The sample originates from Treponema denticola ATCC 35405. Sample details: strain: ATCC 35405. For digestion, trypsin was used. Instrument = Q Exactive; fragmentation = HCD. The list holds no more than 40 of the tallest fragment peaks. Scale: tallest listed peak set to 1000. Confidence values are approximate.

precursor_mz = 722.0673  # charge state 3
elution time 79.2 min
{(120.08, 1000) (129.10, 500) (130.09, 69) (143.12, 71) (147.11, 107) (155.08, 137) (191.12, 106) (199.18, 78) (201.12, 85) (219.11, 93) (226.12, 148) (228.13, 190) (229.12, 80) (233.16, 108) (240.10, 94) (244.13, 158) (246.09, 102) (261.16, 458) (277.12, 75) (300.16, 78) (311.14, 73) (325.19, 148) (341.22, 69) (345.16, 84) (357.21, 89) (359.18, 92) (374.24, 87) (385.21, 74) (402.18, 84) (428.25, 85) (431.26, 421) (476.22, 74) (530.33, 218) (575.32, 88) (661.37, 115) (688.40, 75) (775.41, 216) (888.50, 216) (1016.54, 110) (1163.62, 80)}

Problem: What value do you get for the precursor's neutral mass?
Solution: Take the m/z, subtract 1.00728, multiply what remains by 3, and you get 2163.180 Da.

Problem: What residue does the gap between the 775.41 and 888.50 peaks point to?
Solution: Here the gap is 113.09, a match for leucine or isoleucine (L/I) with its residue mass of 113.08.

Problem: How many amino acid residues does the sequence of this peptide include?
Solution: Number of residues: 19.

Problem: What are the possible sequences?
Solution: IKDIAFEQAFILNMVGINK
Match probability: 0.98

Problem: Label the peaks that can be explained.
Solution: 120.08 (Imm-F), 129.10 (y1-H2O), 261.16 (y2), 431.26 (y4), 530.33 (y5), 775.41 (y7), 888.50 (y8), 228.13 (int. LN), 244.13 (y2-NH3), 661.37 (y6), 1016.54 (b9), 147.11 (y1), 191.12 (int. AF-CO), 246.09 (int. NM), 219.11 (int. AF), 359.18 (int. LNM), 357.21 (b3), 374.24 (y3), 201.12 (int. DI-CO), 428.25 (int. KDIA), 402.18 (int. NMVG), 345.16 (int. NMV), 229.12 (int. DI), 1163.62 (b10), 300.16 (int. DIA), 277.12 (int. FE), 688.40 (b6), 476.22 (int. AFEQ), 341.22 (int. ILN), 130.09 (y1-NH3)

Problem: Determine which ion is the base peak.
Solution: Assignment for m/z 120.08: Imm-F, i.e. the immonium ion of phenylalanine.

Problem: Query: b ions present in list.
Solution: b3, b6, b9 and b10.